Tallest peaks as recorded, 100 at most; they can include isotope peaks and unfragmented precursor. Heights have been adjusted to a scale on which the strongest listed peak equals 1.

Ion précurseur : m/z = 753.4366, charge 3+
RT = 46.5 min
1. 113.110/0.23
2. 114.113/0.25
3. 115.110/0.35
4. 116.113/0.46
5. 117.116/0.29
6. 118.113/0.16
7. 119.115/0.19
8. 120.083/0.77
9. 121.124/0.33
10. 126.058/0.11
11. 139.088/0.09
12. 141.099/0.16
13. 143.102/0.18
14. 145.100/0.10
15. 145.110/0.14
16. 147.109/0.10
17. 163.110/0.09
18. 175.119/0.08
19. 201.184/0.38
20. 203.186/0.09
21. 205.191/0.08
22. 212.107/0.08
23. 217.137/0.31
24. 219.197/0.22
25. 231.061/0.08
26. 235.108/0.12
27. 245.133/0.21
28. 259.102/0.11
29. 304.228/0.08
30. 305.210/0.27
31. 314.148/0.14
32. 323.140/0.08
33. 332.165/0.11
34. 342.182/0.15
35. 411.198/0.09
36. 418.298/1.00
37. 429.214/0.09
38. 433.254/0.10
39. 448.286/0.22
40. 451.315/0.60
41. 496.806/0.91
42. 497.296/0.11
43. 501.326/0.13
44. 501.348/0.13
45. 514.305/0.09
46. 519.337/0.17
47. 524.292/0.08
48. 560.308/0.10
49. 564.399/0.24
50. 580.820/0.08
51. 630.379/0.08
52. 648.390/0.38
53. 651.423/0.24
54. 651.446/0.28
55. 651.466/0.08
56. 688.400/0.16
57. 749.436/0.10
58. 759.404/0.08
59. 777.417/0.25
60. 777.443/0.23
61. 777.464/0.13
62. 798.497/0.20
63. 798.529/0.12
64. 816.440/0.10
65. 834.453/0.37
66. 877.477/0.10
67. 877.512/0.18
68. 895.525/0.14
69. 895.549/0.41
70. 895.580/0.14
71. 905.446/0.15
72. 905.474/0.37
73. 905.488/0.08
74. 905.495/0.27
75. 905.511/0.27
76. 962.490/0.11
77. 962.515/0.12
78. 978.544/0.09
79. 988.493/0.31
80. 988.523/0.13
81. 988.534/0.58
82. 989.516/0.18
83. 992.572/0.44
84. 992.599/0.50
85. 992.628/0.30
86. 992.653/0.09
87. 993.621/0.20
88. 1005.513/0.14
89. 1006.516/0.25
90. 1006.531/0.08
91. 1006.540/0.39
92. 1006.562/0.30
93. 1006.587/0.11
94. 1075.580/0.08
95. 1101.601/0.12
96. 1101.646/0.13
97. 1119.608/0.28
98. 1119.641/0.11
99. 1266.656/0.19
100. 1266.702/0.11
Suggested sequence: (+304.21)-ITEEGATLFPPFSLK(+304.21), high, 99%
PTMs: an iTRAQ 8-plex tag on the N-terminus and an iTRAQ 8-plex tag on K15; Elemental formula: C92[13C]14H168N22[15N]2O29; Explained intensity: 45%; Backbone bonds with an ion: 14 of 14
What each peak is: b1+ at 418.298, y6++ at 496.806, y1+ at 451.315, y6+ at 992.599, reporter ion at 116.113, y5+ at 895.549, b7+ at 1006.540, b3+ at 648.390, b5+ at 834.453, reporter ion at 115.110, reporter ion at 117.116, b8+ at 1119.608, tag ion at 305.210, b4+ at 777.417, reporter ion at 114.113, y2+ at 564.399, y3+ at 651.423, reporter ion at 113.110, y5++ at 448.286, y4+ at 798.497, reporter ion at 119.115, b2+ at 519.337, reporter ion at 118.113, internal FPP at 342.182, b2-H2O+ at 501.326, b7-H2O+ at 988.523, b8-H2O+ at 1101.601, b9+ at 1266.702, a4+ at 749.436, b5-H2O+ at 816.440, internal PPFS at 429.214, b4-H2O+ at 759.404, b3-H2O+ at 630.379, b6+ at 905.488

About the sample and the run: The material is from Arachis hypogaea. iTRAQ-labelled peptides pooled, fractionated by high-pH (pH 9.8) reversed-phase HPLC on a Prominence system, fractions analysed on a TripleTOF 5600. Recorded for this sample: run type: fraction series; material: shell; extract: high-pH reversed-phase peptide fraction; itraq channels: mixed treatment conditions. Digested with trypsin. The mass spectrometer used for acquisition was TripleTOF 5600.